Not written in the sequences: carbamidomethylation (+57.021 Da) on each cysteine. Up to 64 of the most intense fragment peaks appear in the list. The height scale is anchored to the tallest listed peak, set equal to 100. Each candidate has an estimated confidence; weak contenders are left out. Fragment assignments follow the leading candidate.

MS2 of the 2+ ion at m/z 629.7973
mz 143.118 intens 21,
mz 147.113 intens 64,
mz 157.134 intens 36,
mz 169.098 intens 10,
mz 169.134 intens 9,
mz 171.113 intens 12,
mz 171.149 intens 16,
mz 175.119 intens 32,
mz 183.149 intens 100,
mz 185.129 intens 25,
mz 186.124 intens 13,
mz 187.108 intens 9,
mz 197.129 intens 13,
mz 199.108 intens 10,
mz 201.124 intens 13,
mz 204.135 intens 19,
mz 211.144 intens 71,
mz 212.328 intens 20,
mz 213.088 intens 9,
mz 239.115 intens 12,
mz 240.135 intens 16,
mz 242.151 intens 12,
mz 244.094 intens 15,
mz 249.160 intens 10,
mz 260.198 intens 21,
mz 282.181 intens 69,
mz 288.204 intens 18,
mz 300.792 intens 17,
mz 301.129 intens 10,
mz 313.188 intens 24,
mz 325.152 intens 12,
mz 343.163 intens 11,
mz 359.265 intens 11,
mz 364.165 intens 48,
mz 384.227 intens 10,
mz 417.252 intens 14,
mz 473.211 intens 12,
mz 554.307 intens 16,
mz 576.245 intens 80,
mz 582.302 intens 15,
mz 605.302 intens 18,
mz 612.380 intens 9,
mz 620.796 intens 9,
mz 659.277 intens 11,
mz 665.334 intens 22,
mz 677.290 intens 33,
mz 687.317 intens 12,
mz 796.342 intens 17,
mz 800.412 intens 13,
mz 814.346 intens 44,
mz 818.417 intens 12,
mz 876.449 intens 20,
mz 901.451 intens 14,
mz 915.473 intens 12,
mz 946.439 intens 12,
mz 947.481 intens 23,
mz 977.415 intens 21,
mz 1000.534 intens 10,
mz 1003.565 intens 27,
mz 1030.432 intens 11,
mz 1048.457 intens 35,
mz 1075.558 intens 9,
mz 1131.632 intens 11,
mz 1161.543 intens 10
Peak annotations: 147.113 y1+, 204.135 y2+, 364.165 y3+, 576.245 y5+, 677.290 y6+, 814.346 y7+, 977.415 y8+, 1048.457 y9+, 1161.543 y10+, 211.144 b2+, 282.181 b3+, 582.302 b5+, 186.124 y2-H2O+, 187.108 y2-NH3+, 659.277 y6-H2O+, 796.342 y7-H2O+, 1030.432 y9-H2O+, 665.334 b6-H2O+, 183.149 a2+, 554.307 a5+, 620.796 prec-H2O++, 157.134 internal LA-CO, 171.113 internal TP-CO, 185.129 internal LA, 199.108 internal TP, 213.088 internal PD, 239.115 internal HT, 301.129 internal YH, 473.211 internal AYHT
Leading candidate: PLAYHTPDCGK
Assignment confidence: secure, 99%
PTMs: only the fixed ones; Calculated monoisotopic mass: 1257.5812 Da; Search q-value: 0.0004; Order taken from the database: P7-D8

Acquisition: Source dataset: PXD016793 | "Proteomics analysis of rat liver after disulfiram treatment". The sample was taken from Rattus norvegicus. Recorded for this sample: strain: Sprague-Dawley; material: liver; treatment: none (standard diet alone); dose: 0 mg/kg body weight; medium: standard diet; time: 12 weeks. Protease used: trypsin. Note that the data were acquired on Q Exactive with HCD fragmentation.